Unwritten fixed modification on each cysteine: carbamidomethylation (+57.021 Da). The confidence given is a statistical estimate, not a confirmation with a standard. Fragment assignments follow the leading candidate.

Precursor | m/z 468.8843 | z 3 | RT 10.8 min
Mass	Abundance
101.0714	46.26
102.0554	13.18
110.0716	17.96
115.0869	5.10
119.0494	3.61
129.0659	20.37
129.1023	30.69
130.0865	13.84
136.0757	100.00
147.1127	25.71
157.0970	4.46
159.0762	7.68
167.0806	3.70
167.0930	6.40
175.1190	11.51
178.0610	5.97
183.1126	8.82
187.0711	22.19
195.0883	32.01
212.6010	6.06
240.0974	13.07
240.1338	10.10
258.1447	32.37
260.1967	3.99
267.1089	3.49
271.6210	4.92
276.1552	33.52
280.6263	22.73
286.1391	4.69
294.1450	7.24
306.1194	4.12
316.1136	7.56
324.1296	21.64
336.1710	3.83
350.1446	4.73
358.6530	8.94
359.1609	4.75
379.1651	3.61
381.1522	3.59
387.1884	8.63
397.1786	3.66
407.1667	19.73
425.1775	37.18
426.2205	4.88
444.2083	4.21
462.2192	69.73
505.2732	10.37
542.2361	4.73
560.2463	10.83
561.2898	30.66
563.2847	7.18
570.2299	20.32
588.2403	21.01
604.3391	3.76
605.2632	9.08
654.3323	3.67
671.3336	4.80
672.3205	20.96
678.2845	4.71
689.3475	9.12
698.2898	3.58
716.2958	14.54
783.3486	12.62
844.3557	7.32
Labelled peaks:
- 147.11: y1 +K
- 276.16: y2 +E
- 462.22: y4 +GE
- 561.29: y5 +V
- 689.35: y6 +Q
- 195.09: b2 +GH
- 324.13: b3 +E
- 425.18: b4 +T
- 588.24: b5 +Y
- 716.30: b6 +Q
- 358.65: b6 2+
- 844.36: b7 +Q
- 129.10: y1-H2O
- 130.09: y1-NH3
- 258.14: y2-H2O
- 387.19: y3-H2O
- 444.21: y4-H2O
- 671.33: y6-H2O
- 672.32: y6-NH3
- 336.17: y6-H2O 2+
- 306.12: b3-H2O
- 407.17: b4-H2O
- 570.23: b5-H2O
- 698.29: b6-H2O
- 167.09: a2
- 560.25: a5
- 157.10: internal VG
- 159.08: internal GE-CO
- 187.07: internal GE
- 267.11: internal HE
- 286.14: internal VGE
- 316.11: internal GEE
- 101.07: Imm-Q
- 102.06: Imm-E
- 110.07: Imm-H
- 136.08: Imm-Y
Top hit: GHETYQQVGEEK (99%)
Mods: none; Error: -0.5 ppm; Matched intensity: 78%; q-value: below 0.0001; Protein: UDP-N-acetylmuramoyl-L-alanyl-D-glutamate--2,6-diaminopimelate ligase (murE, Q1D0S5); Residues: 477-488; Measured neutral mass: 1403.631 Da; Order taken from the database: G1-H2, G9-E10

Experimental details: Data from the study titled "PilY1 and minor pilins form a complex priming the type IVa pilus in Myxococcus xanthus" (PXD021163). The sample comes from Myxococcus xanthus DK 1622. Sample conditions: strain: DK1622 derivative. The protease here was trypsin. The instrument in this experiment was Q Exactive.